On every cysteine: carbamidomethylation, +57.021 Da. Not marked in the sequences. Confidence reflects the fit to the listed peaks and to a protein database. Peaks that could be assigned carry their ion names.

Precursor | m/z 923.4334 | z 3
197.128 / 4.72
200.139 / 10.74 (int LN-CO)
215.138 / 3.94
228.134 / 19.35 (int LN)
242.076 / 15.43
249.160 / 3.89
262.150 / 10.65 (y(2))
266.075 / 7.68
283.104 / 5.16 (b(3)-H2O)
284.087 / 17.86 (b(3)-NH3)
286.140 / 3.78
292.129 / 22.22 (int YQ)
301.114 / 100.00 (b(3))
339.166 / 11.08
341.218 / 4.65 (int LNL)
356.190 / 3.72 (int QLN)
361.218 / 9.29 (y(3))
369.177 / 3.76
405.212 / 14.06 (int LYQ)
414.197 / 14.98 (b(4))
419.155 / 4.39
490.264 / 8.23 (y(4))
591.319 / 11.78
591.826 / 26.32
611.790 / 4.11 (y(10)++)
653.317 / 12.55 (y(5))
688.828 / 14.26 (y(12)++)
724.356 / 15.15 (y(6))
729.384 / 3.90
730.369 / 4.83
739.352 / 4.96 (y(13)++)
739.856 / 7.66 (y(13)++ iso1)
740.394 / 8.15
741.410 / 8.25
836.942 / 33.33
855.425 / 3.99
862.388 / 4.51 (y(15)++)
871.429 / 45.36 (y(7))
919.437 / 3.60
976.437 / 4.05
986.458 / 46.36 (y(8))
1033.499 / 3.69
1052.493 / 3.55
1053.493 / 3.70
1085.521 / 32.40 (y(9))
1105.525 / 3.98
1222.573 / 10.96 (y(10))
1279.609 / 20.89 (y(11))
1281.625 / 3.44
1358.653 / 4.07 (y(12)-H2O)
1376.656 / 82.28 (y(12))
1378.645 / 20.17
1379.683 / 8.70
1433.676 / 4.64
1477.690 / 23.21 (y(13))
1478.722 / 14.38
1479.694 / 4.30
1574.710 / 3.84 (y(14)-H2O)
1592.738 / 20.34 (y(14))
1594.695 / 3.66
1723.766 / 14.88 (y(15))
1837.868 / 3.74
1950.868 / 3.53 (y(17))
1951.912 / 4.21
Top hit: NGELYQLNLMDTPGHVDFAYEVSR
How sure: 0.90
Explained intensity: 71%
Bond coverage: 17 of 23
From protein: Elongation factor 4 (lepA, A0A1I7MU48)
Position in protein: 70-93
Measured neutral mass: 2767.278 Da
Order taken from the database: N1-E3, Y5-L7, N8-L9, S23-R24

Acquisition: Organism(s): Hyphomicrobium sp. MC8b. Sample conditions: strain: MC8b; material: cells; medium: mineral minimal medium; time: exponential phase; genome: PRJEB40967. Proteolysis: trypsin. Which instrument? Q Exactive HF.